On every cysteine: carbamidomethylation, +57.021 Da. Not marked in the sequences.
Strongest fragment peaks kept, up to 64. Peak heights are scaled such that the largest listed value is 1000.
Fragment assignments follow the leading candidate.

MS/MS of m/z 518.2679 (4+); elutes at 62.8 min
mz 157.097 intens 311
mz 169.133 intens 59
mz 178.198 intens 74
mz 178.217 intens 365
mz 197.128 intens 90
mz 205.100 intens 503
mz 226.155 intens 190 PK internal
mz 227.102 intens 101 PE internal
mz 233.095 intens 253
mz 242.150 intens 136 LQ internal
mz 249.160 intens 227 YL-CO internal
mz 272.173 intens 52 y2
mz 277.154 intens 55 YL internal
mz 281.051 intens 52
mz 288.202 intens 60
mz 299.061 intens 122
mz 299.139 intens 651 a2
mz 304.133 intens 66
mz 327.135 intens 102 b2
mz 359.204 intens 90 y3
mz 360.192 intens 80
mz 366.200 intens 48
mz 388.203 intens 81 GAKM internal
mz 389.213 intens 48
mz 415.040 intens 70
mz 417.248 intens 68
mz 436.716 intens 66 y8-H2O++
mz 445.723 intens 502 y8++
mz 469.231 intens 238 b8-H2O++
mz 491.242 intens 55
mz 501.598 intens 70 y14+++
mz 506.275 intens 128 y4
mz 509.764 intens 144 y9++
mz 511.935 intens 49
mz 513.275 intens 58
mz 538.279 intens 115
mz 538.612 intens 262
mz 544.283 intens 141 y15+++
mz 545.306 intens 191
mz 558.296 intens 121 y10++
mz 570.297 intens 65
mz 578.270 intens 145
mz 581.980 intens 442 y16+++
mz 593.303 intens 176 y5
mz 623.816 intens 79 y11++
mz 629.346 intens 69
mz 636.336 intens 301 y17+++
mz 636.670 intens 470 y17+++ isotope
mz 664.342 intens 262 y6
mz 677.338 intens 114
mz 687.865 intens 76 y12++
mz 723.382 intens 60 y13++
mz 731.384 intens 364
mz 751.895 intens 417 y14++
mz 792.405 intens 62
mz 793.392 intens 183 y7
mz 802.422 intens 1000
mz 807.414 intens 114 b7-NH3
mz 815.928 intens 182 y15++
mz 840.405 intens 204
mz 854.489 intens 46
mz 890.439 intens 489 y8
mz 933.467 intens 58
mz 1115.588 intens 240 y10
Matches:
- YYLQGAKMPKPEASFSPR: 0.99
Mods: none | Share of listed intensity explained: 56% | Cleavages seen: 16 of 17 | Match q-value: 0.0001
Further peaks fit a co-eluting peptide: TMAWQEIR/2 at m/z 517.76, with 233.095 is b2 | 288.202 is y2 | 304.133 is b3 | 417.248 is y3 | 545.306 is y4 | 731.384 is y5 | 802.422 is y6 | 933.467 is y7

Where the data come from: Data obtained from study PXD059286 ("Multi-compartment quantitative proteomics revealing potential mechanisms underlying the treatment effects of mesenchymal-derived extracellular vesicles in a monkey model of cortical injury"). This sample is of Macaca mulatta origin. Conditions of this sample: material: depleted plasma; health: cortical injury of primary motor cortex; time: 14 days after injury (before second infusion). Digest: trypsin. Precursors were fragmented using HCD; instrument: Orbitrap Fusion Lumos.